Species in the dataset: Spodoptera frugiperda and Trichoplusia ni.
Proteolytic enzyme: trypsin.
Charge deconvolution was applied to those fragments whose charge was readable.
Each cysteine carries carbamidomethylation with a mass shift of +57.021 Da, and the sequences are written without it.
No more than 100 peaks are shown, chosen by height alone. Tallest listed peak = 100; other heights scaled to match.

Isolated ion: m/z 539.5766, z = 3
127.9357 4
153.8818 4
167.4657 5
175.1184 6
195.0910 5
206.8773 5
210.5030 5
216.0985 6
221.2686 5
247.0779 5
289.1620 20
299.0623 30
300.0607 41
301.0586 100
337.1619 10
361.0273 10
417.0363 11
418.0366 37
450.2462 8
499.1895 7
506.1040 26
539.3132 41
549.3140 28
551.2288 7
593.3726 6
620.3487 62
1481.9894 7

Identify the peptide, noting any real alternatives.
AGAHIVAPSDM(ox)M(ox)DNR, 0.99

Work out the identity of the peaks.
y1 175.12, y2 289.16, b4 337.16, b5 450.25, y8^2 499.19, b6 549.31, y4 551.23, b7 620.35

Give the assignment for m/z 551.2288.
m/z 551.2288 is due to y4, that is, the last 4 residues (MDNR), charge 1+.

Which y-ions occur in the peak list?
y1, y2, y4 and y8.